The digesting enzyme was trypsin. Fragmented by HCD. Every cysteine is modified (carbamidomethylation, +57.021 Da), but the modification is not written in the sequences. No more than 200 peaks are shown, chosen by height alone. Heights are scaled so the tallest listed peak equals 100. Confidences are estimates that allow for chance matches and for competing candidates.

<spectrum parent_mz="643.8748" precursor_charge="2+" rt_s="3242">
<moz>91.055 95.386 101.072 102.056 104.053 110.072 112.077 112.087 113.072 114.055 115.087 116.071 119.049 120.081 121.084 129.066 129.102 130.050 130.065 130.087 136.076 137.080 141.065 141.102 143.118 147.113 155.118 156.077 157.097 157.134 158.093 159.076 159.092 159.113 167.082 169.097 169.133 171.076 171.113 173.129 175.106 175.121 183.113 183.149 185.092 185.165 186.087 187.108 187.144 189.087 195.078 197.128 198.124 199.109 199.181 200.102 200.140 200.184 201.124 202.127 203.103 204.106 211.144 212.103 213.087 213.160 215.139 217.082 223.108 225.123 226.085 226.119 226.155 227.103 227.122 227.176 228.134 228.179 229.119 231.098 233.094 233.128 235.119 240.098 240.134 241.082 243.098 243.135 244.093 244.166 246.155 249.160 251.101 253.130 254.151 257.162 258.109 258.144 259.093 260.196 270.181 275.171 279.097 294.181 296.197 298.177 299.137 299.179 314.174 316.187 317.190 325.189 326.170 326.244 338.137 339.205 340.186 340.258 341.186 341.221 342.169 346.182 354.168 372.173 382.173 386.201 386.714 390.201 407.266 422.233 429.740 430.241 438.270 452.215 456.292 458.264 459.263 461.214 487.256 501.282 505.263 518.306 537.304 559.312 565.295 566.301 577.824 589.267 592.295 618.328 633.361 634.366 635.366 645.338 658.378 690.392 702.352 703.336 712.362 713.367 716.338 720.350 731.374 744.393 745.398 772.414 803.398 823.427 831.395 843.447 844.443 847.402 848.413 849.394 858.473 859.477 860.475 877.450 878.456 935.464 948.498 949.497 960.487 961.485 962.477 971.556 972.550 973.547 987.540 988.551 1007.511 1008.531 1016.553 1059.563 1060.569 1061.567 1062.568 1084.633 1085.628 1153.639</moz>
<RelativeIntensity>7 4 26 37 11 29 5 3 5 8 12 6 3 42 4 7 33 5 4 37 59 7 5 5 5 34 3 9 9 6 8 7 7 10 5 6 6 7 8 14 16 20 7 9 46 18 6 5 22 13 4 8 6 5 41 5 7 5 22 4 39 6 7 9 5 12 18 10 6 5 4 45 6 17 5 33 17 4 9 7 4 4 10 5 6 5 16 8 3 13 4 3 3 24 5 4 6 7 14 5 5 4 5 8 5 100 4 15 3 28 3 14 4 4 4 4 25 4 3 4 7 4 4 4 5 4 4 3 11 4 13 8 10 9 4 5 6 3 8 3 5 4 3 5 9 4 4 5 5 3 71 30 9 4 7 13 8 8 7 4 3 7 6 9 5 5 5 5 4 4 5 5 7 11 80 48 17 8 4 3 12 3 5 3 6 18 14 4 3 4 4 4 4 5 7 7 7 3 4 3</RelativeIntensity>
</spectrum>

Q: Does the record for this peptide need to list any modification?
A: No modification to report.

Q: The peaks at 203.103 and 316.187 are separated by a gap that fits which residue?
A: Here the gap is 113.084, a match for leucine or isoleucine (L/I) with its residue mass of 113.084.

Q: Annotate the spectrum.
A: 147.113 -> y1 +K, 294.181 -> y2 +F, 407.266 -> y3 +L, 633.361 -> y5 +PE, 858.473 -> y7 +PQ, 429.740 -> y7++, 971.556 -> y8 +L, 1084.633 -> y9 +I, 203.103 -> b2 +TT, 316.187 -> b3 +I, 129.102 -> y1-H2O, 130.087 -> y1-NH3, 744.393 -> y6-NH3, 185.092 -> b2-H2O, 298.177 -> b3-H2O, 175.106 -> a2, 339.205 -> int. LPQ, 340.186 -> int. PEL, 390.201 -> int. ELF, 452.215 -> int. PQPE, 487.256 -> int. PELF, 565.295 -> int. PQPEL, 101.072 -> Imm-Q, 102.056 -> Imm-E, 120.081 -> Imm-F, 121.084 -> Imm-F M+1, 204.106 -> b2 M+1, 299.179 -> b3-H2O M+1, 317.190 -> b3 M+1, 430.241 -> y7++ M+1, 566.301 -> int. PQPEL M+1, 634.366 -> y5 M+1, 635.366 -> y5 M+2, 745.398 -> y6-NH3 M+1, 859.477 -> y7 M+1, 860.475 -> y7 M+2, 1085.628 -> y9 M+1

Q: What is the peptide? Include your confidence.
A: TTILPQPELFK, confident

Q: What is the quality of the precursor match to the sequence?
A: Theoretical m/z 643.8714; mass error +5.3 ppm.

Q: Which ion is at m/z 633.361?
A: The peak at m/z 633.361 comes from y5, that is, the last 5 residues (PELFK), charge 1+.

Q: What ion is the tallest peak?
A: m/z 298.177 is identified as b3-H2O, representing the first 3 residues (TTI), charge 1+ after loss of water.

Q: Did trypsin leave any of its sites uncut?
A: No.